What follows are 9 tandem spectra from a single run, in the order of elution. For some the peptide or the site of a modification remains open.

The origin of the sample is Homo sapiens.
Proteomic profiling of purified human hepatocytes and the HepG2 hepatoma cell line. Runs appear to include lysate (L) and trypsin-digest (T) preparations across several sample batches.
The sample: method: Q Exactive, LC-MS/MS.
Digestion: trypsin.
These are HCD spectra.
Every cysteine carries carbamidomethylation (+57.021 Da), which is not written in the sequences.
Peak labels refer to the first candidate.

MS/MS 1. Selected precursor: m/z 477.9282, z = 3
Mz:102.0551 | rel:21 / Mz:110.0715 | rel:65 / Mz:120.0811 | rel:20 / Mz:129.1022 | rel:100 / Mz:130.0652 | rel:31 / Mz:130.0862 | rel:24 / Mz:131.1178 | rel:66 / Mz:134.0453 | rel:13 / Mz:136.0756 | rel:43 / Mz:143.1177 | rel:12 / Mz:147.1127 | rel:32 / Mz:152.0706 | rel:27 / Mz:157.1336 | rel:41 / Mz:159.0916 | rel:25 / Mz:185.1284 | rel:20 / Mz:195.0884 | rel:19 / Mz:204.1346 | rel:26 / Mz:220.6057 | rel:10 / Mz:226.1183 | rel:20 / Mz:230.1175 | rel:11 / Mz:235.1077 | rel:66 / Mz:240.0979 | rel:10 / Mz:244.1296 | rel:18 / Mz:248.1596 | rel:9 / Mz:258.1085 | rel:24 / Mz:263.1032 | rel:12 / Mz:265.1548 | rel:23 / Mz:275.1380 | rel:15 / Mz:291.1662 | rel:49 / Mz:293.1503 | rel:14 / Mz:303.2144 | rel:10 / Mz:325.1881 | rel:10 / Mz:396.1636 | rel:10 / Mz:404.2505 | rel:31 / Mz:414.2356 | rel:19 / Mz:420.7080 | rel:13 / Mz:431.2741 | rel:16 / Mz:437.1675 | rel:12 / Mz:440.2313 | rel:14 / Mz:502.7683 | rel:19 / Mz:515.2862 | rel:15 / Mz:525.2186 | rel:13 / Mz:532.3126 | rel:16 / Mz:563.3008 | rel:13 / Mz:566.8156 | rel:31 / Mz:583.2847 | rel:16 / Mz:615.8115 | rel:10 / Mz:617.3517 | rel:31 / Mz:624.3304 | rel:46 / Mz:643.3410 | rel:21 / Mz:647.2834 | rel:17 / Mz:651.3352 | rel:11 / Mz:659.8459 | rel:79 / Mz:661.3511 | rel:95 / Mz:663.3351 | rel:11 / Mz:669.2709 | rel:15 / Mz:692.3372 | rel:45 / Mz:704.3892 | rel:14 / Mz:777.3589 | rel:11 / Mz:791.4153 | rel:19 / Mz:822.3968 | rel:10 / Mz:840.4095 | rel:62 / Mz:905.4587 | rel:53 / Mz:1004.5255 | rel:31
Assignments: 147.1127 = y1 +K | 303.2144 = y2 +R | 431.2741 = y3 +Q | 617.3517 = y4 +W | 704.3892 = y5 +S | 791.4153 = y6 +S | 905.4587 = y7 +N | 1004.5255 = y8 +V | 502.7683 = y8^2 | 566.8156 = y9^2 +K | 624.3304 = y10^2 +D | 659.8459 = y11^2 +A | 440.2313 = y11^3 | 185.1284 = b2 +LA | 643.3410 = b11^2 | 129.1022 = y1-18 | 130.0862 = y1-17 | 615.8115 = y10-17^2 | 651.3352 = y11-17^2 | 157.1336 = a2 | 414.2356 = internal-ADKV | 159.0916 = immonium W
Best match: LADKVNSSWQRK
Probability correct: 99%
Precursor error: -0.2 ppm
Protein match: Pyridoxal phosphate homeostasis protein (PLPBP, O94903)

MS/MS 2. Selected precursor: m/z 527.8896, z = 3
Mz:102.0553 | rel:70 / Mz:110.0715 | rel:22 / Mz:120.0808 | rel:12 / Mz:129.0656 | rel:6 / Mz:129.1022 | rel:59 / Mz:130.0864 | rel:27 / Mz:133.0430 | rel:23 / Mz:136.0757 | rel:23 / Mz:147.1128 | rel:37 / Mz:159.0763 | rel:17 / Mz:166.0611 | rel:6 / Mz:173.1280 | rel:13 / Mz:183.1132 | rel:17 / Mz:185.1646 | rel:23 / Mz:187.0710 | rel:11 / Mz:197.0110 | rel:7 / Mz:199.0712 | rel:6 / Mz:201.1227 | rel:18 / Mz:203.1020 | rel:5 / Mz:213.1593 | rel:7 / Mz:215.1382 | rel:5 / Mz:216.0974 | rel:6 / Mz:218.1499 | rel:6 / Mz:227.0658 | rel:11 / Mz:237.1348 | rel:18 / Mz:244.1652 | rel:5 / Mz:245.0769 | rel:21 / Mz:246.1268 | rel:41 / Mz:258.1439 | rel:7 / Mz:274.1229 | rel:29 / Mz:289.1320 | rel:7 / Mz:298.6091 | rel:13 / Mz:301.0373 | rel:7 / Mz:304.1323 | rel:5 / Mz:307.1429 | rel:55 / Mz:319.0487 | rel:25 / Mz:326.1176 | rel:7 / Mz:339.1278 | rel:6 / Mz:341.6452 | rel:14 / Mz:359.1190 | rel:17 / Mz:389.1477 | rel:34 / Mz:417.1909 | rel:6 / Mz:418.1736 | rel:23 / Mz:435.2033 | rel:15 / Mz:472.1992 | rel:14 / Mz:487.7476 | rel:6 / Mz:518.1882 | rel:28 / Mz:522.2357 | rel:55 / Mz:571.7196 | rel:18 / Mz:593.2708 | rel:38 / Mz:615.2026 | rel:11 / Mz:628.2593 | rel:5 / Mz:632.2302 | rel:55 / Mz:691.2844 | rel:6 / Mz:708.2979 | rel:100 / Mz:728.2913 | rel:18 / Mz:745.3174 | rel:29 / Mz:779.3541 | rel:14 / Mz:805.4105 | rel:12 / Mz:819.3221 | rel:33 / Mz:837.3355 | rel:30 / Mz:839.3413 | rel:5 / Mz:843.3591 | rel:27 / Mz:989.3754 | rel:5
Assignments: 147.1128 = y1 +K | 307.1429 = y2 +C | 435.2033 = y3 +Q | 522.2357 = y4 +S | 593.2708 = y5 +A | 708.2979 = y6 +D | 837.3355 = y7 +E | 274.1229 = b2 +CL | 389.1477 = b3 +D | 518.1882 = b4 +E | 632.2302 = b5 +N | 745.3174 = b6 +L | 989.3754 = b8 +ED | 129.1022 = y1-18 | 130.0864 = y1-17 | 289.1320 = y2-18 | 417.1909 = y3-18 | 418.1736 = y3-17 | 691.2844 = y6-17 | 819.3221 = y7-18 | 615.2026 = b5-17 | 728.2913 = b6-17 | 133.0430 = a1 | 246.1268 = a2 | 159.0763 = internal-AS | 187.0710 = internal-DA | 216.0974 = internal-SQ | 227.0658 = internal-DE-18 | 245.0769 = internal-DE | 359.1190 = internal-DEN | 102.0553 = immonium E
Best match: CLDENLEDASQCK
Probability correct: 99%
Precursor error: +1.5 ppm
Protein match: Cytochrome c oxidase assembly factor 6 homolog (COA6, Q5JTJ3)

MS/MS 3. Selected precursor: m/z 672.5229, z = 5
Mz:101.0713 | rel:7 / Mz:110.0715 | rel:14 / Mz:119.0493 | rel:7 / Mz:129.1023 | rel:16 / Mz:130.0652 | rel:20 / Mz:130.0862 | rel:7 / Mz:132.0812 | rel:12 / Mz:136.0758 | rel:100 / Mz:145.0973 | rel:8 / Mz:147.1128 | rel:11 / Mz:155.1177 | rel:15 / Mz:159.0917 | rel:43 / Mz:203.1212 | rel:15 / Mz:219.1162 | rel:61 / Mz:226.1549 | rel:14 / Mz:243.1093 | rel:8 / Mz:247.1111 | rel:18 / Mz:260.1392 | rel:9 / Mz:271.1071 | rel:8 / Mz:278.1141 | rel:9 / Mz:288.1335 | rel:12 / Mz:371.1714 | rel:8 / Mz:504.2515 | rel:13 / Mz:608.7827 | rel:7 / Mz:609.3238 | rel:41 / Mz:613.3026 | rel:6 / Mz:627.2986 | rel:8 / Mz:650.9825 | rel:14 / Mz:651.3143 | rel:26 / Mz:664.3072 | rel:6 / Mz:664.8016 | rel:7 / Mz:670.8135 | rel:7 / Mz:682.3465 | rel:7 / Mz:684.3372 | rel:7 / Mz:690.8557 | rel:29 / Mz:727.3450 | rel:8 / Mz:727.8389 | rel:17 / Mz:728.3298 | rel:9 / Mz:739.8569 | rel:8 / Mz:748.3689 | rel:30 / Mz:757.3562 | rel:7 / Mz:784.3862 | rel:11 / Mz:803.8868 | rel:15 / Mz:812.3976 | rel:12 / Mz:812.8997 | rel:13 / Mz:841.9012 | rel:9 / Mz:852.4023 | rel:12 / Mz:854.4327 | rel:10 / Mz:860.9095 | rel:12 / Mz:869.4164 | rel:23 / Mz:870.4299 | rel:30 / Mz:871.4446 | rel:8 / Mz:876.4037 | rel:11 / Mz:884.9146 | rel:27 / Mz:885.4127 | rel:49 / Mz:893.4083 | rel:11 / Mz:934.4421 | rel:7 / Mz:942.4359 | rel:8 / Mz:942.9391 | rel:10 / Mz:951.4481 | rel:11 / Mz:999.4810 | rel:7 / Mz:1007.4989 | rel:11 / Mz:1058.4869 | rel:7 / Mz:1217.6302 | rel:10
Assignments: 147.1128 = y1 +K | 684.3372 = y5 | 870.4299 = y7 +SV | 1007.4989 = y8 +H | 504.2515 = y8^2 | 1217.6302 = y10 +PI | 609.3238 = y10^2 | 690.8557 = y11^2 +Y | 748.3689 = y12^2 +D | 812.3976 = y13^2 +Q | 869.4164 = y14^2 +N | 288.1335 = b2 +WT | 608.7827 = b11^2 | 129.1023 = y1-18 | 130.0862 = y1-17 | 682.3465 = y11-17^2 | 739.8569 = y12-17^2 | 803.8868 = y13-17^2 | 860.9095 = y14-17^2 | 942.4359 = y15-17^2 | 371.1714 = b3-18 | 664.3072 = b12-18^2 | 664.8016 = b12-17^2 | 260.1392 = a2 | 226.1549 = internal-PK | 243.1093 = internal-NQ | 278.1141 = internal-YN | 101.0713 = immonium Q | 110.0715 = immonium H | 136.0758 = immonium Y | 159.0917 = immonium W | 812.8997 = y13^2 13C | 942.9391 = y15-17^2 13C
Best match: WTTAPKPTM[Oxidation]ADELYNQDYPIHSVEDRHK
Probability correct: 90%
Precursor error: +1.7 ppm
Protein match: Glycine amidinotransferase, mitochondrial (GATM, P50440)

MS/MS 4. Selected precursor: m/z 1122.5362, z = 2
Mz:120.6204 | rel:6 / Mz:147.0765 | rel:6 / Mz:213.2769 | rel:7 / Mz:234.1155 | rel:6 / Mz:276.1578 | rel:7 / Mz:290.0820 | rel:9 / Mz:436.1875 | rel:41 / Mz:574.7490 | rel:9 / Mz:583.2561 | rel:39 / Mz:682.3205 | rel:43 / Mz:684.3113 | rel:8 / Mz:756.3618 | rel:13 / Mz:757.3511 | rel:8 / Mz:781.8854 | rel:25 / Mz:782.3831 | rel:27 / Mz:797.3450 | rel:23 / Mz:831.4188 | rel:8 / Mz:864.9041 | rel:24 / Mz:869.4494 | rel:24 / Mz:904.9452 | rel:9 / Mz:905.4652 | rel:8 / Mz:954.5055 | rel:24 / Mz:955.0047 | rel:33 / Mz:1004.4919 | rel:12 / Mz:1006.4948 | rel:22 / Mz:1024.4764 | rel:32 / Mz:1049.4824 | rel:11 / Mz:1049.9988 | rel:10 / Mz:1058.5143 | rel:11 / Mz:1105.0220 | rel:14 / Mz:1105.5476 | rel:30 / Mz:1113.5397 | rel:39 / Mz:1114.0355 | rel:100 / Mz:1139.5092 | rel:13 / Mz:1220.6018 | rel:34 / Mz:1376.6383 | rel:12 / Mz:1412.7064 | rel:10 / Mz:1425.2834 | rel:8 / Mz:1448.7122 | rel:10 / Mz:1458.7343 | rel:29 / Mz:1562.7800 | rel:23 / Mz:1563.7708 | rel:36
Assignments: 276.1578 = y2 +EK | 436.1875 = y3 +C | 583.2561 = y4 +F | 682.3205 = y5 +V | 797.3450 = y6 +D | 1024.4764 = y8 +NI | 1139.5092 = y9 +D | 756.3618 = b7 | 869.4494 = b8 +I | 1006.4948 = b9 +H | 1220.6018 = b11 +VD | 1562.7800 = b14 +NID | 781.8854 = b14^2 | 831.4188 = b15^2 +V | 904.9452 = b16^2 +F | 1049.4824 = b18^2 +CE | 1113.5397 = parent-18^2 | 1114.0355 = parent-17^2 | 290.0820 = internal-CE | 782.3831 = b14^2 13C | 1563.7708 = b14 13C
Best match: ELGRNGEIHVDNIDVFCEK
Probability correct: 99%
Precursor error: -2.8 ppm
Protein match: Probable imidazolonepropionase (AMDHD1, Q96NU7)

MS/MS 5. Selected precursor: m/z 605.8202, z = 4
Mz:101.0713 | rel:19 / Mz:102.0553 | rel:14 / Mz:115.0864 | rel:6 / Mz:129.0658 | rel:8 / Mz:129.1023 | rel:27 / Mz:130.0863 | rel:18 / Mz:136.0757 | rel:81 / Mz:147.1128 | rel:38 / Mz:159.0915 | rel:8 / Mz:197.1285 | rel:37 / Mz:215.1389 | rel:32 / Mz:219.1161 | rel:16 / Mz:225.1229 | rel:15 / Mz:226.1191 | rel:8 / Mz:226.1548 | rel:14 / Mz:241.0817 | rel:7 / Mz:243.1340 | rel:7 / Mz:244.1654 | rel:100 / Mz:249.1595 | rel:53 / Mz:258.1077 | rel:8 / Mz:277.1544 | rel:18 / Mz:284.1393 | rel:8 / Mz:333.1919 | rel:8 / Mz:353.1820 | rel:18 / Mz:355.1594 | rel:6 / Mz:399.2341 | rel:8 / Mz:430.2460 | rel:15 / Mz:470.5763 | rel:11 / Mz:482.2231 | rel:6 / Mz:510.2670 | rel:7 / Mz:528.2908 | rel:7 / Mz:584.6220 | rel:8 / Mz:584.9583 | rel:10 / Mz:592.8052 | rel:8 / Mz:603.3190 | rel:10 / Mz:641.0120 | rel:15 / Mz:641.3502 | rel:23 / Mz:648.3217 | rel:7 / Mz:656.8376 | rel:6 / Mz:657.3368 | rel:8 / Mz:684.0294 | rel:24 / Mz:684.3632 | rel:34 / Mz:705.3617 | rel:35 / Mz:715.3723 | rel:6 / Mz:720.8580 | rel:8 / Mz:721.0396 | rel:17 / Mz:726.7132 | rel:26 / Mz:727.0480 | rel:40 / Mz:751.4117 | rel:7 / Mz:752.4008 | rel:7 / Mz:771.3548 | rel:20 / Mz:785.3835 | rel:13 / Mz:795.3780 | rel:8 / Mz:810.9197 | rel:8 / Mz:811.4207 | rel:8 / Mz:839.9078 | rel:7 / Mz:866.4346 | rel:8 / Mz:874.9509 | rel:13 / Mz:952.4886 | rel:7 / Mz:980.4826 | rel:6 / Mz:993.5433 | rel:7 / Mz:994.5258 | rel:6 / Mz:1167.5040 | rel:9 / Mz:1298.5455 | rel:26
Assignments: 147.1128 = y1 +K | 333.1919 = y2 +W | 430.2460 = y3 +P | 528.2908 = y9^2 | 592.8052 = y10^2 +E | 656.8376 = y11^2 +Q | 705.3617 = y12^2 +P | 470.5763 = y12^3 | 603.3190 = y15^3 +RLE | 641.0120 = y16^3 +I | 684.0294 = y17^3 +E | 726.7132 = y18^3 +Q | 243.1340 = b2 +EL | 129.1023 = y1-18 | 130.0863 = y1-17 | 648.3217 = y11-17^2 | 225.1229 = b2-18 | 353.1820 = b3-18 | 482.2231 = b4-18 | 751.4117 = b6-18 | 752.4008 = b6-17 | 993.5433 = b8-18 | 994.5258 = b8-17 | 102.0553 = a1 | 215.1389 = a2 | 355.1594 = internal-EPQ | 399.2341 = internal-EIR | 101.0713 = immonium Q | 159.0915 = immonium W | 641.3502 = y16^3 13C | 657.3368 = y11^2 13C | 684.3632 = y17^3 13C | 727.0480 = y18^3 13C
Best match: ELQEIRLEPQEVPRGSEPWK
Probability correct: 99%
Precursor error: +0.9 ppm
Protein match: NF-kappa-B inhibitor alpha (NFKBIA, P25963)

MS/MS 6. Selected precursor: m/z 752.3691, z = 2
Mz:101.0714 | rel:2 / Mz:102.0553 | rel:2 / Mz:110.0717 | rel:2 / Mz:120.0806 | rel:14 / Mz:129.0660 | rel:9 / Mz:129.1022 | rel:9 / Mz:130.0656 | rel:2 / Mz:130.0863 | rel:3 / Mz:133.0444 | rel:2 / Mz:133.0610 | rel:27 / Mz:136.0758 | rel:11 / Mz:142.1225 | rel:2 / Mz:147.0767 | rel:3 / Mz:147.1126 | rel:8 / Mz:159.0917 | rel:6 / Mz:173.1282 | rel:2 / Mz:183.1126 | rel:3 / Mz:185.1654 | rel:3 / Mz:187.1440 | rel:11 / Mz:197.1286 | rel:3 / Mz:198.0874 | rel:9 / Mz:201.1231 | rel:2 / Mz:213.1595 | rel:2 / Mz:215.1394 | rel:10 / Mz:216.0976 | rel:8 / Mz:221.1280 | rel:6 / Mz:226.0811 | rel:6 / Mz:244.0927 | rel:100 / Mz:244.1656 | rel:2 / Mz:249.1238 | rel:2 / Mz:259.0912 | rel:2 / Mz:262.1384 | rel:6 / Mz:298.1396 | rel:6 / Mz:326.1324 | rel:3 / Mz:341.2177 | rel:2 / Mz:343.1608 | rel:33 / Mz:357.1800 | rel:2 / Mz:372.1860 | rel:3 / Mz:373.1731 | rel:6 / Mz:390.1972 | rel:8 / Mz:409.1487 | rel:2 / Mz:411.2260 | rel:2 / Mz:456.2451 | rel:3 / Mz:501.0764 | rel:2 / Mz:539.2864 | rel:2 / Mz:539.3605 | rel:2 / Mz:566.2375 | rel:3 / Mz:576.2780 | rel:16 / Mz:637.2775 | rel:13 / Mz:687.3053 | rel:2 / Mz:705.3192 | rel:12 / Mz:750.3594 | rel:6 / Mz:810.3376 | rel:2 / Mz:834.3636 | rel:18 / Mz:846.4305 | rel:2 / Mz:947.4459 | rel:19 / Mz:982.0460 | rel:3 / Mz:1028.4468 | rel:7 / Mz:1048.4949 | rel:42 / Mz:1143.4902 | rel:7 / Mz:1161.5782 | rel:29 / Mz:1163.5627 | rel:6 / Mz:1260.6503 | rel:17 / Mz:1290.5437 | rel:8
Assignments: 147.1126 = y1 +K | 262.1384 = y2 +D | 390.1972 = y3 +Q | 576.2780 = y4 +W | 705.3192 = y5 +E | 834.3636 = y6 +E | 947.4459 = y7 +L | 1048.4949 = y8 +T | 1161.5782 = y9 +L | 1260.6503 = y10 +V | 244.0927 = b2 +N[Deamidated]Q | 343.1608 = b3 +V | 456.2451 = b4 +L | 129.1022 = y1-18 | 130.0863 = y1-17 | 372.1860 = y3-18 | 373.1731 = y3-17 | 687.3053 = y5-18 | 226.0811 = b2-18 | 326.1324 = b3-17 | 539.2864 = b5-18 | 216.0976 = a2 | 185.1654 = internal-VL-28 | 187.1440 = internal-LT-28 | 197.1286 = internal-LT-18 | 213.1595 = internal-VL | 215.1394 = internal-LT | 259.0912 = internal-EE | 341.2177 = internal-QVL | 101.0714 = immonium Q | 102.0553 = immonium E | 159.0917 = immonium W
Best match: N[Deamidated]QVLTLEEWQDK
Probability correct: 75%
Lower-ranked matches: NQ[Deamidated]VLTLEEWQDK - 25%
Protein match: Thiopurine S-methyltransferase (TPMT, P51580)

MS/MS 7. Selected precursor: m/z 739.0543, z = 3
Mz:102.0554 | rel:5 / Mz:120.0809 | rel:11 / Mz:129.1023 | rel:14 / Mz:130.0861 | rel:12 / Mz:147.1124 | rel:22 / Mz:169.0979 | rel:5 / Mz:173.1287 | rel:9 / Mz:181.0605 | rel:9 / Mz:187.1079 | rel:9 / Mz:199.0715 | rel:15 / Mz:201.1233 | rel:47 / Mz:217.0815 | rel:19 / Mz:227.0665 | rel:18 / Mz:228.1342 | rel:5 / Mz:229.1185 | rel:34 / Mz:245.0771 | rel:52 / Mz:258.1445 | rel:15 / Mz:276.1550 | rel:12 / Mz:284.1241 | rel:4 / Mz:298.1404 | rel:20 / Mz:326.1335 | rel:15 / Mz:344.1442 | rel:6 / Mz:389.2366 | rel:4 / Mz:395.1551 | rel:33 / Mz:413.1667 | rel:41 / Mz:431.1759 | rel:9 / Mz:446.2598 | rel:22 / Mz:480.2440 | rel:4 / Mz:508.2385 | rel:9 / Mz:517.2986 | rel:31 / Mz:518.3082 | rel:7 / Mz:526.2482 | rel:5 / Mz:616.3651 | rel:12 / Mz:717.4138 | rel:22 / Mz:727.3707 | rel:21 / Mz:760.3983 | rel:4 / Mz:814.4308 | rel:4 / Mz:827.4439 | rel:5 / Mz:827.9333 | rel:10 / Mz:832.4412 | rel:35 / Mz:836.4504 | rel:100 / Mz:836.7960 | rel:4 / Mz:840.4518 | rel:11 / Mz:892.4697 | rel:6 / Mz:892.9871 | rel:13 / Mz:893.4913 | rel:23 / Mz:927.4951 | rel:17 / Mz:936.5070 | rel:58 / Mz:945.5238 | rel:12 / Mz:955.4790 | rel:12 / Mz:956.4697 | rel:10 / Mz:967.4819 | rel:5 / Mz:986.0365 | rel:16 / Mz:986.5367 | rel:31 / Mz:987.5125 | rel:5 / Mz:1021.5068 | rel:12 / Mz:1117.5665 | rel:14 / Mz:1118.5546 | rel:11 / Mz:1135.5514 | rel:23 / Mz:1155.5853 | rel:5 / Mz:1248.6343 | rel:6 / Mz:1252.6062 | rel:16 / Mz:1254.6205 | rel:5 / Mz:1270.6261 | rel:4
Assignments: 147.1124 = y1 +K | 276.1550 = y2 +E | 389.2366 = y3 +L | 446.2598 = y4 +G | 517.2986 = y5 +A | 616.3651 = y6 +V | 717.4138 = y7 +T | 832.4412 = y8 +D | 945.5238 = y9 +L | 1117.5665 = y11 +GD | 836.4504 = y16^2 | 892.9871 = y17^2 +I | 936.5070 = y18^2 +S | 986.0365 = y19^2 +V | 245.0771 = b2 +ED | 344.1442 = b3 +V | 431.1759 = b4 +S | 1155.5853 = b11 | 1270.6261 = b12 +D | 129.1023 = y1-18 | 130.0861 = y1-17 | 258.1445 = y2-18 | 814.4308 = y8-18 | 827.4439 = y16-18^2 | 827.9333 = y16-17^2 | 927.4951 = y18-18^2 | 227.0665 = b2-18 | 326.1335 = b3-18 | 413.1667 = b4-18 | 526.2482 = b5-18 | 967.4819 = b9-18 | 1252.6062 = b12-18 | 102.0554 = a1 | 217.0815 = a2 | 169.0979 = internal-VS-18 | 173.1287 = internal-SI-28 | 187.1079 = internal-VS | 201.1233 = internal-SI | 228.1342 = internal-VAG | 229.1185 = internal-DL | 893.4913 = y17^2 13C | 986.5367 = y19^2 13C
Best match: EDVSIPRSTLGDLDTVAGLEK
Probability correct: 99%
Precursor error: +1.4 ppm
Protein match: Myomegalin (PDE4DIP, Q5VU43)

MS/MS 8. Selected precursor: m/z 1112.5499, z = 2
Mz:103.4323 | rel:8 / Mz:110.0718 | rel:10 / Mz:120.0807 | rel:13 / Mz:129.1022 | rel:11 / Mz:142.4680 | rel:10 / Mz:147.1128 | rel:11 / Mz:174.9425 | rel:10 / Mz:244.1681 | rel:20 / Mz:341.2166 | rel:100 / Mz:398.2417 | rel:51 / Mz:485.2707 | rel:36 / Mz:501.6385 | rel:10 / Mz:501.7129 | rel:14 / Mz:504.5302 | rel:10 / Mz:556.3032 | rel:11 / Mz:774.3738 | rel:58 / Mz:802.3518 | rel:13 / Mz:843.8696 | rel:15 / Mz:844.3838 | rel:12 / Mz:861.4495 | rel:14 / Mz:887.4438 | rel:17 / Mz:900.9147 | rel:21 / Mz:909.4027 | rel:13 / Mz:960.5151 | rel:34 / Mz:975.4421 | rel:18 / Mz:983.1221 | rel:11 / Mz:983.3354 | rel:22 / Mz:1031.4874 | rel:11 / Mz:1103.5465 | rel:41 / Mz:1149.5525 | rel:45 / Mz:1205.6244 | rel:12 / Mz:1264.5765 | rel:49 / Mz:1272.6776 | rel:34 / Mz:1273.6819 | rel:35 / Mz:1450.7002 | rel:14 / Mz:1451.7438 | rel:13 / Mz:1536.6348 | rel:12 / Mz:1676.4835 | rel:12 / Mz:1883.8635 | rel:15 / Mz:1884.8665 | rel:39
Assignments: 147.1128 = y1 +K | 244.1681 = y2 +P | 341.2166 = y3 +P | 398.2417 = y4 +G | 485.2707 = y5 +S | 556.3032 = y6 +A | 861.4495 = y9 +GTF | 960.5151 = y10 +V | 1450.7002 = y14 | 774.3738 = b7 | 887.4438 = b8 +L | 1149.5525 = b10 +FD | 1264.5765 = b11 +D | 1883.8635 = b18 | 129.1022 = y1-18 | 1103.5465 = parent-18^2 | 120.0807 = immonium F
Best match: SSRSQLDLFDDVGTFASGPPK
Probability correct: 99%
Precursor error: +2.0 ppm
Protein match: ADP-ribosylation factor GTPase-activating protein 2 (ARFGAP2, Q8N6H7)

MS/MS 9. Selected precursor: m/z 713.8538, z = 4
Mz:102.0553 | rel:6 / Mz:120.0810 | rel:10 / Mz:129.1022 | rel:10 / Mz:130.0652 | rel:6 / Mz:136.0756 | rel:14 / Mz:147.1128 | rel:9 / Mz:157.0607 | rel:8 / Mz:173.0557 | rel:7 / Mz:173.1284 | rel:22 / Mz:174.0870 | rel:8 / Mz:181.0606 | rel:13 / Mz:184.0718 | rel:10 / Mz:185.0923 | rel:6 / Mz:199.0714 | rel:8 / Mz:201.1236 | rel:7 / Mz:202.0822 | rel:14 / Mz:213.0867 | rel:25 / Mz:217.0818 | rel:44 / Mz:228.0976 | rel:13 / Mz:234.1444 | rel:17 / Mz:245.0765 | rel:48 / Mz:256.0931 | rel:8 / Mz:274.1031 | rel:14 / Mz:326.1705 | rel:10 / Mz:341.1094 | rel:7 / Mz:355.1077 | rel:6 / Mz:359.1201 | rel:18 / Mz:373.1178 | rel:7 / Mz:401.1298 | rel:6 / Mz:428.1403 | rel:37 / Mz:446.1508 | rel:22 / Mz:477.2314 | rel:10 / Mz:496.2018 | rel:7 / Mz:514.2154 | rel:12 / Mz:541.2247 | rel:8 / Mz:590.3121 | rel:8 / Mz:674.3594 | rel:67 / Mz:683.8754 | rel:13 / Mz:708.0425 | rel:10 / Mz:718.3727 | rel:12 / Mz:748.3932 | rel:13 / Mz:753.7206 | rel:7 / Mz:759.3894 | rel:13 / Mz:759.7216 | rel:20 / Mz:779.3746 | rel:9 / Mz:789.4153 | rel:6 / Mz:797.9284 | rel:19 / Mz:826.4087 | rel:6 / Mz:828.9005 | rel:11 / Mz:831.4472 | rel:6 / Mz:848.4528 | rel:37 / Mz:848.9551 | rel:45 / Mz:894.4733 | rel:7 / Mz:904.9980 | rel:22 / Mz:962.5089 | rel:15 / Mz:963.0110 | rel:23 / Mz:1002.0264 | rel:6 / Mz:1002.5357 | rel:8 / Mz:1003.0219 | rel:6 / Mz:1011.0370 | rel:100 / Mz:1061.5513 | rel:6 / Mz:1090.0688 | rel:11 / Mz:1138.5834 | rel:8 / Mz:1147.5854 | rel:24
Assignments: 147.1128 = y1 +K | 234.1444 = y2 +S | 477.2314 = y4 +NE | 590.3121 = y5 +L | 718.3727 = y6 +Q | 683.8754 = y11^2 | 748.3932 = y12^2 +E | 797.9284 = y13^2 +V | 848.4528 = y14^2 +T | 904.9980 = y15^2 +I | 962.5089 = y16^2 +D | 1011.0370 = y17^2 +P | 674.3594 = y17^3 | 1061.5513 = y18^2 +T | 708.0425 = y18^3 | 1090.0688 = y19^2 +G | 1147.5854 = y20^2 +N[Deamidated] | 245.0765 = b2 +DE | 359.1201 = b3 +N | 446.1508 = b4 +S | 129.1022 = y1-18 | 789.4153 = y13-17^2 | 1002.0264 = y17-18^2 | 1138.5834 = y20-18^2 | 341.1094 = b3-18 | 428.1403 = b4-18 | 541.2247 = b5-18 | 217.0818 = a2 | 173.0557 = internal-N[Deamidated]G | 173.1284 = internal-SI-28 | 174.0870 = internal-NS-28 | 184.0718 = internal-NS-18 | 185.0923 = internal-PD-28 | 201.1236 = internal-SI | 202.0822 = internal-NS | 213.0867 = internal-PD | 256.0931 = internal-N[Deamidated]GT-18 | 274.1031 = internal-N[Deamidated]GT | 326.1705 = internal-PDI | 102.0553 = immonium E | 848.9551 = y14^2 13C | 963.0110 = y16^2 13C | 1002.5357 = y17-18^2 13C
Best match: DENSIN[Deamidated]GTPDITVEIREHIQLNESK
Probability correct: 99%
Precursor error: +0.9 ppm
Protein match: Glycogen debranching enzyme (AGL, P35573)